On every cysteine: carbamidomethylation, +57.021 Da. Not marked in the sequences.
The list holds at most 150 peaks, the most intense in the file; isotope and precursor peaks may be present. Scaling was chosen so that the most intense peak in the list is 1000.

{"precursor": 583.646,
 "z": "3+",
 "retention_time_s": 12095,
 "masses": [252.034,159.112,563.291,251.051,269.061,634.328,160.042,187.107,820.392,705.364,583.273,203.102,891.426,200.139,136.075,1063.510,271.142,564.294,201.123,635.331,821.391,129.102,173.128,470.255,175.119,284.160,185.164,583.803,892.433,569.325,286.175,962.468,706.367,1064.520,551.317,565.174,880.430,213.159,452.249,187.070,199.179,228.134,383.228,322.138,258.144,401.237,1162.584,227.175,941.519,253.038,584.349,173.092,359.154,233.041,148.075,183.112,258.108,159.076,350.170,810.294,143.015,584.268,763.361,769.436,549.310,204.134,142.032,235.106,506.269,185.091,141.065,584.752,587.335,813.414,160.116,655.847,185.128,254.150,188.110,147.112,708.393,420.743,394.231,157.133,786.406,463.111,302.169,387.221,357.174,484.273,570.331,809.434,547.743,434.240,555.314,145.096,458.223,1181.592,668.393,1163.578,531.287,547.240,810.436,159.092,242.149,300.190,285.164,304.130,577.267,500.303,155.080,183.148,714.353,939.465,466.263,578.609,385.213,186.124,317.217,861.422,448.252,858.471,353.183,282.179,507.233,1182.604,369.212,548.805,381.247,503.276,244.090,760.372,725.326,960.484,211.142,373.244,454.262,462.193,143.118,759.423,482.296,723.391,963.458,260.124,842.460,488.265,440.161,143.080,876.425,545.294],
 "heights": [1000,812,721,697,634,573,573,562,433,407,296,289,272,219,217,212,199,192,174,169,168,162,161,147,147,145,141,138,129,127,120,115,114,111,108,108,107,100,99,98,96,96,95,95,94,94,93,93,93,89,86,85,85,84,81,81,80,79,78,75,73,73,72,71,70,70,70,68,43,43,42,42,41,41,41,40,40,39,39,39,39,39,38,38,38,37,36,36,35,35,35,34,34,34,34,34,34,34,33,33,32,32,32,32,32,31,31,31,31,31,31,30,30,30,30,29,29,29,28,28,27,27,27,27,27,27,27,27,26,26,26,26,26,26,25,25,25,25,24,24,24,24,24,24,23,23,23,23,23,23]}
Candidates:
  SVVTTVVTAADAAGRFPS, 0.99
Modified residues: none
Formula: C76H125N21O26
Matched intensity: 43%
Bond coverage: 15 of 17
Peptide ends: one end was not made by the enzyme
Stretches of unproven order: S1-V2, P17-S18
Marked peaks: 159.112 a(2) | 160.116 a(2) 13C | 185.091 y(2)-H2O | 187.107 b(2) | 188.110 b(2) 13C | 203.102 y(2) | 258.108 internal AAD | 282.179 internal VVT-H2O | 284.160 internal VTT-H2O | 285.164 internal AGR | 286.175 b(3) | 300.190 internal VVT | 302.169 internal VTT | 350.170 y(3) | 353.183 y(7)^2+ | 359.154 internal TAAD | 369.212 b(4)-H2O | 387.221 b(4) | 401.237 internal VVTT | 470.255 b(5)-H2O | 488.265 b(5) | 506.269 y(4) | 563.291 y(5) | 564.294 y(5) 13C | 569.325 b(6)-H2O | 570.331 b(6)-H2O 13C | 587.335 b(6) | 634.328 y(6) | 635.331 y(6) 13C | 668.393 b(7)-H2O | 705.364 y(7) | 706.367 y(7) 13C | 769.436 b(8)-H2O | 820.392 y(8) | 821.391 y(8) 13C | 891.426 y(9) | 892.433 y(9) 13C | 962.468 y(10) | 1063.510 y(11) | 1064.520 y(11) 13C | 1162.584 y(12) | 1163.578 y(12) 13C

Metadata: Conditions of this sample: organism: Synechococcus; treatment: cyanophage infection. The digest was prepared with trypsin. Precursors were fragmented using HCD; instrument: Q Exactive.